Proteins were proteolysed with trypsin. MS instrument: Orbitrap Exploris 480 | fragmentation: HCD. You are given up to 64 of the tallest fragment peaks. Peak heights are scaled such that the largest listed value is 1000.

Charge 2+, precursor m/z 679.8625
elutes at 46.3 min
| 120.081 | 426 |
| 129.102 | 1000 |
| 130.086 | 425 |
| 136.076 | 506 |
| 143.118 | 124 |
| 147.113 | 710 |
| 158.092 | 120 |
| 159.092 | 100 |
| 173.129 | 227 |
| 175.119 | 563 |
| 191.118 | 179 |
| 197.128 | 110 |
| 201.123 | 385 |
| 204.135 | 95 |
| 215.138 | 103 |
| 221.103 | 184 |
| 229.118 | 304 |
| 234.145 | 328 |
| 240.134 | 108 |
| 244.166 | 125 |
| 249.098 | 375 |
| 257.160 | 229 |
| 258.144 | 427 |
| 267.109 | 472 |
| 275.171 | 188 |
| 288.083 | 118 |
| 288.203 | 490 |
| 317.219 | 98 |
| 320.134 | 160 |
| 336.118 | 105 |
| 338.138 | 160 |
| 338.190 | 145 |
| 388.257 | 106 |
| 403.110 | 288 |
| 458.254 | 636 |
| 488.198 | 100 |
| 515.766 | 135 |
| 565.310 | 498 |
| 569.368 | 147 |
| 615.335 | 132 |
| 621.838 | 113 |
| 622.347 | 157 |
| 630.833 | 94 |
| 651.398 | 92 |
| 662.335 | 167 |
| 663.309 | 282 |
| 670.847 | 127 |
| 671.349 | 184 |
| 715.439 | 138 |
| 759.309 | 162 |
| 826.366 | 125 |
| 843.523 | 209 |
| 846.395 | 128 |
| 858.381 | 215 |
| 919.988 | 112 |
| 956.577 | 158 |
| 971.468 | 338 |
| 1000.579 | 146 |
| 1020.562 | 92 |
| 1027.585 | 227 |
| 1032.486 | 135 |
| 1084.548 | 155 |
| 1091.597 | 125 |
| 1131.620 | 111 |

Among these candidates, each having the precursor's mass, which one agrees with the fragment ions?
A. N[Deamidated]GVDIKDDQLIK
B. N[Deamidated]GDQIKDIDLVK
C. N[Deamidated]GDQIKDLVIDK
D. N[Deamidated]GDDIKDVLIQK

N[Deamidated]GDDIKDVLIQK, choice D. Matching the b and y ions to the spectrum gives 3 for A, 3 for B, 3 for C and 12 for D.

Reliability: secure
Fragment matches: y(1)-H2O (129.10), y(1)-NH3 (130.09), y(1) (147.11), y(2)-H2O (257.16), y(2)-NH3 (258.14), y(2) (275.17), b(3) (288.08), y(3) (388.26), b(4) (403.11), y(11)++ (622.35), parent-H2O++ (670.85), parent-NH3++ (671.35), y(6) (715.44), b(7) (759.31), y(7) (843.52), b(8) (858.38), b(9) (971.47), b(10) (1084.55)